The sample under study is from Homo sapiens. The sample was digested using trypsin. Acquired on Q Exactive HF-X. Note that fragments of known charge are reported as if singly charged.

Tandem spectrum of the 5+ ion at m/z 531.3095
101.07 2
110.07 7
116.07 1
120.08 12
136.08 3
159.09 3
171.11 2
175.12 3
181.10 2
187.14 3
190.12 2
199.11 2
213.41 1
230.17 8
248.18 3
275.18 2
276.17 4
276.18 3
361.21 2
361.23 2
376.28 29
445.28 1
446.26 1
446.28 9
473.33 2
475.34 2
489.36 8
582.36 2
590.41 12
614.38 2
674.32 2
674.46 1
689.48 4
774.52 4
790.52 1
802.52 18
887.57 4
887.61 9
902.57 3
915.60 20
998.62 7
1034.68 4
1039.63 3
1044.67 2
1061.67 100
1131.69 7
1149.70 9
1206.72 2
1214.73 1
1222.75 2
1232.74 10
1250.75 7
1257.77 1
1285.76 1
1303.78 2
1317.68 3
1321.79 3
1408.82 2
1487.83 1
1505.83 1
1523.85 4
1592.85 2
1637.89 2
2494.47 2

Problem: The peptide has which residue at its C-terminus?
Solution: Lysine (K).

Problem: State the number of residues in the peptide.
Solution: Peptide length = 18 residues.

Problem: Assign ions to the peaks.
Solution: {"Imm-Q": 101.07, "Imm-F": 120.08, "internal PT-CO": 171.11, "internal PT-H2O": 181.10, "internal PT": 199.11, "intact tag": 230.17, "y1": 376.28, "y2": 489.36, "y3": 590.41, "b2": 674.46, "y4": 689.48, "a3": 774.52, "y5": 790.52, "b3": 802.52, "y6": 887.57, "a4": 887.61, "b4": 915.60, "b5-H2O": 1044.67, "b6-H2O": 1131.69, "b6": 1149.70, "a7": 1222.75, "b7-H2O": 1232.74, "b7": 1250.75, "b8-H2O": 1303.78, "b8": 1321.79, "b9": 1408.82, "b10-H2O": 1505.83, "b10": 1523.85, "b11": 1637.89}

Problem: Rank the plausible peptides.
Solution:
#1 [+229.1629]-K[+229.1629]SQIFSTASDNQPTVTIK[+229.1629] [firm, 99%]

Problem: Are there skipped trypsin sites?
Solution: 1, after K1.